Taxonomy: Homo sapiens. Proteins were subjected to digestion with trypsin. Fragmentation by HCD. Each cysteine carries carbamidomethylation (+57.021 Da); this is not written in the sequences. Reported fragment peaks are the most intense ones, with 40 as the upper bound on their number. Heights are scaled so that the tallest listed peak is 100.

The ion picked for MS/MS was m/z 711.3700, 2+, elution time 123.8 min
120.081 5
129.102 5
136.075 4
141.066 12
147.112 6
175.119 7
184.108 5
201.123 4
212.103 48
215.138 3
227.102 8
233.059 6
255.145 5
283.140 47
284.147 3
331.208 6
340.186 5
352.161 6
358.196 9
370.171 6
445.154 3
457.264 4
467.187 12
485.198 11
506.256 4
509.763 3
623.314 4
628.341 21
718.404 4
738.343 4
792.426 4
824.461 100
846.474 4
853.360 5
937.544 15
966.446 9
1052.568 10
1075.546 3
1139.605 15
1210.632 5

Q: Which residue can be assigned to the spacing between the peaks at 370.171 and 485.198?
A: Spacing 115.027 -> aspartate (D), residue mass 115.027.

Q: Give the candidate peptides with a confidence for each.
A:
1. [Carbamyl]-PAASDLPVPAEGVR	0.99

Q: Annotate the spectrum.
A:
141.066	b1
175.119	y1
184.108	a2
212.103	b2
255.145	a3
283.140	b3
331.208	y3
352.161	b4-H2O
370.171	b4
467.187	b5-H2O
485.198	b5
628.341	y6
824.461	y8
937.544	y9
1052.568	y10
1139.605	y11
1210.632	y12

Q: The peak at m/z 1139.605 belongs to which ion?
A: You are looking at y11 at m/z 1139.605, which corresponds to the last 11 residues (SDLPVPAEGVR), charge 1+.